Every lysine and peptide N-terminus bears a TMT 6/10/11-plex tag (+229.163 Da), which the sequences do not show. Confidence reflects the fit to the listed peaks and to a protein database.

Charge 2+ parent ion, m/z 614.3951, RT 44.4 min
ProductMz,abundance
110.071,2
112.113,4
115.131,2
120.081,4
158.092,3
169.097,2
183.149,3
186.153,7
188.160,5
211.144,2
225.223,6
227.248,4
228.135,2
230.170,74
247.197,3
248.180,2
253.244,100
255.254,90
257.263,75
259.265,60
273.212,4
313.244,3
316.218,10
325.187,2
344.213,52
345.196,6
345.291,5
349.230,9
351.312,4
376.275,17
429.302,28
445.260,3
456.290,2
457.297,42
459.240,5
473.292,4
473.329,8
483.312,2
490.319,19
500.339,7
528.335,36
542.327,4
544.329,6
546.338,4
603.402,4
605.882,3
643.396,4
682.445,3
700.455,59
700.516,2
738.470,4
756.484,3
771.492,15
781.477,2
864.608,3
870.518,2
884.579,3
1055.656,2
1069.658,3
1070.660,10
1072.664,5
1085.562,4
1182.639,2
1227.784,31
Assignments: 230.170 -> cleaved tag, 316.218 -> a1+, 325.187 -> int(PLN), 344.213 -> b1+, 376.275 -> y1+, 429.302 -> a2+, 457.297 -> b2+, 473.292 -> y2-NH3+, 490.319 -> y2+, 500.339 -> a3+, 528.335 -> b3+, 603.402 -> y3+, 605.882 -> p-NH3++, 682.445 -> y4-H2O+, 700.455 -> y4+, 738.470 -> b5+, 771.492 -> y5+, 884.579 -> y6+, 1227.784 -> p+
Peptide call: NLAPLNK
Confidence: confident, 99%
PTMs: only the fixed ones
Chemical formula: C50[13C]8H100N12[15N]2O14
Monoisotopic mass: 1226.7753 Da
Precursor mass error: +0.3 ppm
Matched intensity: 46%
Bond coverage: 6 of 6
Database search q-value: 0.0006
Protein's organism: Pisum sativum
Observed mass: 1226.776 Da

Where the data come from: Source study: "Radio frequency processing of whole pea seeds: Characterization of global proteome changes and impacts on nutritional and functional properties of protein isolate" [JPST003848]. Species of origin: Lathyrus oleraceus subsp. oleraceus. Peptides were produced with trypsin as the protease. What were the spectra measured on? Q Exactive.